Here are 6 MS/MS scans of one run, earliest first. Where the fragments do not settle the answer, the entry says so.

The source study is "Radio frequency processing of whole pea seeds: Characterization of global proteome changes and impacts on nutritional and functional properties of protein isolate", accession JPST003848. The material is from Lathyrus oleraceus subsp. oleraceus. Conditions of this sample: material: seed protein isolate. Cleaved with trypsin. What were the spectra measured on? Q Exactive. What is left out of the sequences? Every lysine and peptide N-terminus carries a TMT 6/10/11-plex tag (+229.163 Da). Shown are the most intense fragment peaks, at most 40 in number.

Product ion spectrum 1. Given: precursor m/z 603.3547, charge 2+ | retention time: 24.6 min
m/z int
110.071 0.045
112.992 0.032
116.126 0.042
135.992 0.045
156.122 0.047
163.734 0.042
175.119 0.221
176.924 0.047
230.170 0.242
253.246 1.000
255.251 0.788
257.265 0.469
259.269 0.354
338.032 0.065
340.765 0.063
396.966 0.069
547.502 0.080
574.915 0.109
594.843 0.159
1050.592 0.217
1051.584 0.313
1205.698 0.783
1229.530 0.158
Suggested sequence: no peptide assigned

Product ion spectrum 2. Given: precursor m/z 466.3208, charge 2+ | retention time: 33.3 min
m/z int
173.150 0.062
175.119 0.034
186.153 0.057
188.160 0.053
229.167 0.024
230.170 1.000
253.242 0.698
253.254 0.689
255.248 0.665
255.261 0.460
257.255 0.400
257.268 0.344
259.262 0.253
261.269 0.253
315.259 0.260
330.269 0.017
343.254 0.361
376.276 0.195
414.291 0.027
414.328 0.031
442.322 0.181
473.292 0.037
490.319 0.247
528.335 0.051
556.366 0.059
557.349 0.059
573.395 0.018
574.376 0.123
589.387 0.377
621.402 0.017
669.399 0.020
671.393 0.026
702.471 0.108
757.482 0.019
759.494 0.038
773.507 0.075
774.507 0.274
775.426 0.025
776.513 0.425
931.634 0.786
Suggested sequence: unidentified

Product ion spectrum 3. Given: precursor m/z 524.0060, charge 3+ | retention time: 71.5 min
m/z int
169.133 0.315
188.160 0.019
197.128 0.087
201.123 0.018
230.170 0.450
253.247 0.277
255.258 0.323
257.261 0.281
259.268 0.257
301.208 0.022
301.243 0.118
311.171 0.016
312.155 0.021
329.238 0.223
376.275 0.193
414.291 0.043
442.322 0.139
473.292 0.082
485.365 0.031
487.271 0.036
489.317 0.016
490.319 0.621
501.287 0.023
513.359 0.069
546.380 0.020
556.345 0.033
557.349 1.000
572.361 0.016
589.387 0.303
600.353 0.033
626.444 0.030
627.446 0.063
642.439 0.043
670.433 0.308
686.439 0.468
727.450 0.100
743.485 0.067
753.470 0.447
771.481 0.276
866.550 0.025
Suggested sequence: VLDLTIPVNK
Match probability: 90%
Matched intensity: 75%
Ion assignments: internal PV-CO = 169.133, internal PV = 197.128, intact tag = 230.170, a1 = 301.243, internal PVN = 311.171, b1 = 329.238, y1 = 376.275, b2 = 442.322, y2-NH3 = 473.292, y2 = 490.319, b3 = 557.349, y3-NH3 = 572.361, y3 = 589.387, a4 = 642.439, b4 = 670.433, y4 = 686.439, a5 = 743.485, b5-H2O = 753.470, b5 = 771.481, b6-H2O = 866.550

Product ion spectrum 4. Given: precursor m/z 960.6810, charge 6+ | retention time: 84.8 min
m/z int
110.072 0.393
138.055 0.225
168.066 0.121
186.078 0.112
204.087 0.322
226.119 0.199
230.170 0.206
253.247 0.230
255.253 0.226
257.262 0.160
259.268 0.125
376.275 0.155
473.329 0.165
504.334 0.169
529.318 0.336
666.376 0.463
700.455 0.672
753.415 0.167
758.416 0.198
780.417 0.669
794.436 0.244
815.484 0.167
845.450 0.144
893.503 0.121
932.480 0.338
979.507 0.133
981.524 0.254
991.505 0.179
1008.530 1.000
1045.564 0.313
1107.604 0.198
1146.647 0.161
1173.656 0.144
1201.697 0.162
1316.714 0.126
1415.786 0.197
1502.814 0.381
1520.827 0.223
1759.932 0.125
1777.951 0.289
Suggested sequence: unknown

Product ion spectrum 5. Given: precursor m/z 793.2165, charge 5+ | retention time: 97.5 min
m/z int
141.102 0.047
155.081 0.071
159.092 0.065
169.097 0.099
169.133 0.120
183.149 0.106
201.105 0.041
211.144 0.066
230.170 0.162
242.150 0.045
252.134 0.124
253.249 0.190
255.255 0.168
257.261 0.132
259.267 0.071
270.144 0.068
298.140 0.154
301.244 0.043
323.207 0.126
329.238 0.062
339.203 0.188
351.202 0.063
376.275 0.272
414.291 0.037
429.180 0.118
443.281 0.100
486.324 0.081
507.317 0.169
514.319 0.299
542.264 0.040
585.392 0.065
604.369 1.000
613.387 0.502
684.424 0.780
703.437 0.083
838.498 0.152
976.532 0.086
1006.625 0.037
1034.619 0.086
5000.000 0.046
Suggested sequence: not identified

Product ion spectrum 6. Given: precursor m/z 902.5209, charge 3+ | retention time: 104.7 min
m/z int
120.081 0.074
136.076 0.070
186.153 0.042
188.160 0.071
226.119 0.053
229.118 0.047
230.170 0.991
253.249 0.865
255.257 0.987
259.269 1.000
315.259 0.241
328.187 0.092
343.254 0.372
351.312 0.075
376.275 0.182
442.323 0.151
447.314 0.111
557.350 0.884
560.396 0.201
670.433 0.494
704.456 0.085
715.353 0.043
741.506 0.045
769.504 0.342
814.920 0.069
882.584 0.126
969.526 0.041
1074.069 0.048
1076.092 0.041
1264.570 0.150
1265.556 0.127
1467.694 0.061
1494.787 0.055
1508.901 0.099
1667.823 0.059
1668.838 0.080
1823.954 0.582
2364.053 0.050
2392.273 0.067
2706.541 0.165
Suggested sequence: no peptide assigned